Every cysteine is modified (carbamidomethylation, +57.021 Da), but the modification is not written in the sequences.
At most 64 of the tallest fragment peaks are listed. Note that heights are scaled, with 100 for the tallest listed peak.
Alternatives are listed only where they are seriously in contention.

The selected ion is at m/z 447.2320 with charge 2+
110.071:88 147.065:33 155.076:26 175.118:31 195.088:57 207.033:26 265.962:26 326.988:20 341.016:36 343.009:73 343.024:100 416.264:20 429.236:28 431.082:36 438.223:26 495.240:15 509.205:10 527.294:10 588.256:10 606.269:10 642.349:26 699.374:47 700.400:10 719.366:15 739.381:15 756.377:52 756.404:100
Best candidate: HGGPEQLR
Chance of being right: 99%
Lower-ranked matches: none found
Formula: C37H60N14O12 | Calculated mass: 892.4515 Da | Precursor mass error: -2.3 ppm | Intensity explained: 48% | Backbone bonds with an ion: 6 of 7
Annotated peaks:
110.071 88 H immonium
147.065 33 n/a
155.076 26 n/a
175.118 31 y1
195.088 57 b2
207.033 26 n/a
265.962 26 n/a
326.988 20 n/a
341.016 36 n/a
343.009 73 n/a
343.024 100 n/a
416.264 20 y3
429.236 28 n/a
431.082 36 n/a
438.223 26 precursor-18^2
495.240 15 n/a
509.205 10 n/a
527.294 10 y4-18
588.256 10 b6-18
606.269 10 b6
642.349 26 y5
699.374 47 y6
700.400 10 n/a
719.366 15 b7
739.381 15 y7-17
756.377 52 n/a
756.404 100 y7

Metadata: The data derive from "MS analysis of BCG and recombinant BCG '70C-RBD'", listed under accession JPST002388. Recorded for this sample: organism: Mycobacterium bovis BCG; medium: Sauton medium; extract: SDS-PAGE gel band, in-gel trypsin digest. Enzyme used for proteolysis: trypsin. MS/MS acquired on TripleTOF 5600.